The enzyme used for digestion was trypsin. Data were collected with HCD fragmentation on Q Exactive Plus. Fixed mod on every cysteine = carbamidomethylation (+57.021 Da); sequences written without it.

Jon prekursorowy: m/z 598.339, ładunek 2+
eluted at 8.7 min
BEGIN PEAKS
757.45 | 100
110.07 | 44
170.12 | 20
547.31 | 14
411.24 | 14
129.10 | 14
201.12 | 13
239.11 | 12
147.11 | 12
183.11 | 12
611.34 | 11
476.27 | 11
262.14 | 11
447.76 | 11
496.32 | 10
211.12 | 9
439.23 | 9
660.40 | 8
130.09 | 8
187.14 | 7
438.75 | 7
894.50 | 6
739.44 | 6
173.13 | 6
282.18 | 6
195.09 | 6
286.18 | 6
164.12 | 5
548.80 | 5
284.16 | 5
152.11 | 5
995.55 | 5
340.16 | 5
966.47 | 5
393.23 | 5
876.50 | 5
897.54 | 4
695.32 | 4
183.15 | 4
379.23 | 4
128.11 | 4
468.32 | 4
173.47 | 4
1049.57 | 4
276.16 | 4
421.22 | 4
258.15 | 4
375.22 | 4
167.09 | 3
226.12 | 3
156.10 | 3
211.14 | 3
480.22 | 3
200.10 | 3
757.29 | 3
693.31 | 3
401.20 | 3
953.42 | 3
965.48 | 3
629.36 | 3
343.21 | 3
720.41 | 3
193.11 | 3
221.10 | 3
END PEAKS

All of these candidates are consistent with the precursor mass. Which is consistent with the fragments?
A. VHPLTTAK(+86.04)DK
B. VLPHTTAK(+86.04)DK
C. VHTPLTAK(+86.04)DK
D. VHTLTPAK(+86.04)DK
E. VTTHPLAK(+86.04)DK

E. Matched fragment ions of the b and y series: 7 for A, 7 for B, 7 for C, 7 for D and 15 for E.

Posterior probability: 90%
Annotated peaks: 757.45 [y_6] | 110.07 [immonium H] | 547.31 [y_4] | 411.24 [a_4] | 129.10 [y_1-H2O] | 201.12 [b_2] | 239.11 [TH internal] | 147.11 [y_1] | 183.11 [b_2-H2O] | 611.34 [PLAK(+86.04)D internal] | 476.27 [y_3] | 262.14 [y_2] | 447.76 [y_7^2] | 496.32 [PLAK(+86.04) internal] | 211.12 [TH-CO internal] | 439.23 [b_4] | 660.40 [y_5] | 130.09 [y_1-NH3] | 438.75 [y_7-H2O^2] | 894.50 [y_7] | 739.44 [y_6-H2O] | 173.13 [a_2] | 282.18 [PLA internal] | 286.18 [AK(+86.04) internal] | 548.80 [y_9^2] | 284.16 [b_3-H2O] | 995.55 [y_8] | 340.16 [TTH internal] | 876.50 [y_7-H2O] | 183.15 [PL-CO internal] | 379.23 [y_6^2] | 1049.57 [b_9] | 421.22 [b_4-H2O] | 211.14 [PL internal] | 401.20 [AK(+86.04)D internal] | 720.41 [b_7] | 221.10 [TH-H2O internal]